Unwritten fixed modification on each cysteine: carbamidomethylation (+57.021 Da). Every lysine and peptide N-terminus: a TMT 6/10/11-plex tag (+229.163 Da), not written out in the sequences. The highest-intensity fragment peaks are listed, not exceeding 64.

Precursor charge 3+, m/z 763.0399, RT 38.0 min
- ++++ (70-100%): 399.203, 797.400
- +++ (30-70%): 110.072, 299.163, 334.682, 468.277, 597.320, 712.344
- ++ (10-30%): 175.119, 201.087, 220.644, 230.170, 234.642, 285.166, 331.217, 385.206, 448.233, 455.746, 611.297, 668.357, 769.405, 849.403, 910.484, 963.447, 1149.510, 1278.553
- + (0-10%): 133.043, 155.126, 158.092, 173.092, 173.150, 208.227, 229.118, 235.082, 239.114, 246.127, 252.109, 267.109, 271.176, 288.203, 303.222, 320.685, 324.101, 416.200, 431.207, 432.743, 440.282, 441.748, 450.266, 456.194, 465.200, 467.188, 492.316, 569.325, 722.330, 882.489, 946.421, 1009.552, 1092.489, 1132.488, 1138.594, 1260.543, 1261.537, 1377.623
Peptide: THEAEIVEGENHTYCIR
Match confidence: 99%
Chemical formula: C94[13C]4H152N27[15N]O33S
Precursor error: +3.4 ppm
Share of listed intensity explained: 89%
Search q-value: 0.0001
From protein: Filamin-A (FLNA, P21333)
Species: Homo sapiens
Neutral mass: 2286.098 Da
Explained peaks: [(110.072, "imm. H"), (133.043, "imm. C(cam)"), (158.092, "y1-NH3"), (173.092, "internal EA-CO"), (175.119, "y1"), (201.087, "internal EA"), (229.118, "internal VE"), (230.170, "tag ion"), (234.642, "b2^2+"), (239.114, "internal HT"), (252.109, "internal NH"), (267.109, "internal HE"), (271.176, "y2-NH3"), (288.203, "y2"), (299.163, "b3^2+"), (303.222, "a1"), (324.101, "internal YC"), (331.217, "b1"), (334.682, "b4^2+"), (399.203, "b5^2+"), (416.200, "y6-H2O^2+"), (431.207, "y3-NH3"), (440.282, "a2"), (448.233, "y3"), (450.266, "b2-H2O"), (455.746, "b6^2+"), (467.188, "internal HEAE"), (468.277, "b2"), (569.325, "a3"), (597.320, "b3"), (611.297, "y4"), (668.357, "b4"), (712.344, "y5"), (769.405, "a5"), (797.400, "b5"), (849.403, "y6"), (882.489, "a6"), (910.484, "b6"), (946.421, "y7-NH3"), (963.447, "y7"), (1009.552, "b7"), (1092.489, "y8"), (1132.488, "y9-NH3"), (1138.594, "b8"), (1149.510, "y9"), (1260.543, "y10-H2O"), (1261.537, "y10-NH3"), (1278.553, "y10"), (1377.623, "y11")]

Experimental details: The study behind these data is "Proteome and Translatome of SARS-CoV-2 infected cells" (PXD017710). Sample origin: Homo sapiens. The sample: run type: fraction series; material: cells; fraction: 1. Proteins were subjected to digestion with trypsin. Fragment spectra were generated by HCD and measured on Q Exactive HF.